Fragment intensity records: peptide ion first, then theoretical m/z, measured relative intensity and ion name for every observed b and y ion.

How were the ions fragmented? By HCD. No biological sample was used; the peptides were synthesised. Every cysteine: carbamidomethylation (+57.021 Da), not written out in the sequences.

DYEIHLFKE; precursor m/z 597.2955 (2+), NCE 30
<pre>
148.060/38 <y1>
276.155/70 <y2>
279.098/100 <b2>
337.187/10 <y5^2>
393.729/13 <y6^2>
408.140/89 <b3>
423.224/46 <y3>
458.250/27 <y7^2>
521.224/7 <b4>
523.769/8 <b8^2>
536.308/36 <y4>
539.782/34 <y8^2>
658.283/49 <b5>
673.367/93 <y5>
771.367/63 <b6>
786.451/65 <y6>
915.493/63 <y7>
918.436/49 <b7>
1046.531/8 <b8>
</pre>

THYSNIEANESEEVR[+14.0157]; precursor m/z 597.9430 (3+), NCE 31
<pre>
189.135/23 <y1>
239.114/27 <b2>
288.203/27 <y2>
402.177/20 <b3>
417.246/26 <y3>
423.193/6 <b7^2>
489.209/7 <b4>
546.288/36 <y4>
603.252/68 <b5>
633.320/100 <y5>
716.336/82 <b6>
762.363/34 <y6>
845.379/40 <b7>
876.406/34 <y7>
916.416/25 <b8>
947.443/47 <y8>
1030.459/12 <b9>
1076.485/10 <y9>
</pre>

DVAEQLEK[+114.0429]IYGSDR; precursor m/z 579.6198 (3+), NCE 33
<pre>
175.119/16 <y1>
215.103/38 <b2>
286.140/8 <b3>
377.178/5 <y3>
415.182/4 <b4>
434.199/59 <y4>
476.746/6 <y7^2>
543.241/4 <b5>
597.263/100 <y5>
597.809/4 <y9^2>
656.325/5 <b6>
661.839/4 <y10^2>
710.347/37 <y6>
726.360/5 <y11^2>
761.878/8 <y12^2>
785.368/4 <b7>
952.485/21 <y7>
1027.505/7 <b8>
1081.527/23 <y8>
1194.611/16 <y9>
1322.670/3 <y10>
</pre>